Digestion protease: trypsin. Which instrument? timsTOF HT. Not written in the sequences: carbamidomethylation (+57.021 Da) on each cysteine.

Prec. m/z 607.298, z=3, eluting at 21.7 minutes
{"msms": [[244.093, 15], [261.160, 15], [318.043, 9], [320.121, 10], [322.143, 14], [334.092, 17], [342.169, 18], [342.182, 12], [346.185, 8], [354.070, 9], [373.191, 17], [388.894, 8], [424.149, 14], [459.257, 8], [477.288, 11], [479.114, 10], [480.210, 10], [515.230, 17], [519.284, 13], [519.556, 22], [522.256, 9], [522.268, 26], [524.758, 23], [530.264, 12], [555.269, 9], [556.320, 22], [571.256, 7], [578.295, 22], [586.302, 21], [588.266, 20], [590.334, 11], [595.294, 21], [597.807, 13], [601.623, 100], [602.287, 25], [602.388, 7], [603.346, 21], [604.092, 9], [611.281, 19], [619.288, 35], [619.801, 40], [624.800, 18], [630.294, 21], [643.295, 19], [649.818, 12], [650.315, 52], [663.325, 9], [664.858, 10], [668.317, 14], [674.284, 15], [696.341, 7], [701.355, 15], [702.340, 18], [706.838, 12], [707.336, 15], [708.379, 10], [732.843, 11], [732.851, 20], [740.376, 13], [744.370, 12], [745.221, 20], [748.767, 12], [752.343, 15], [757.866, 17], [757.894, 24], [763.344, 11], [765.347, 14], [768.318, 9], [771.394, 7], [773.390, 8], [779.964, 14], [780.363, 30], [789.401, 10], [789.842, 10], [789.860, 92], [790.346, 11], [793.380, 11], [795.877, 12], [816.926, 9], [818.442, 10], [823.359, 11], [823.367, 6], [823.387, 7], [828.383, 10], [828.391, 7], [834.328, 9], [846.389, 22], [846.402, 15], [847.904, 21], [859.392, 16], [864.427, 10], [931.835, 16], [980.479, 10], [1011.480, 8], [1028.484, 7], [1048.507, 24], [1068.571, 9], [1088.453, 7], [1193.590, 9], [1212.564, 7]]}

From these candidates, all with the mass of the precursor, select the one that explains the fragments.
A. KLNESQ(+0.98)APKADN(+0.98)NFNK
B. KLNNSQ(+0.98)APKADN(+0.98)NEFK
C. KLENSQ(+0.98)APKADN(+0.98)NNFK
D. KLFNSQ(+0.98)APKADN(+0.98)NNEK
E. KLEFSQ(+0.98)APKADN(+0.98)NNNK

Answer A: KLNESQ(+0.98)APKADN(+0.98)NFNK.

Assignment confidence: highly likely
Identified fragments:
y2 +NK: 261.160
y4 +NF: 522.268
y7 +ADN(+0.98): 823.359
y9 +PK: 1048.507
y9²⁺: 524.758
y11²⁺ +Q(+0.98)A: 624.800
y12²⁺ +S: 668.317
y13²⁺ +E: 732.843
y14²⁺ +N: 789.860
y15²⁺ +L: 846.402
b6: 701.355
b10: 1068.571
b12²⁺ +DN(+0.98): 649.818
b13²⁺ +N: 706.838
b14²⁺ +F: 780.363
b5-NH3: 555.269
b6-H2O²⁺: 342.169
b15-H2O²⁺: 828.383
precursor-NH3³⁺: 601.623
b13²⁺ 13C: 707.336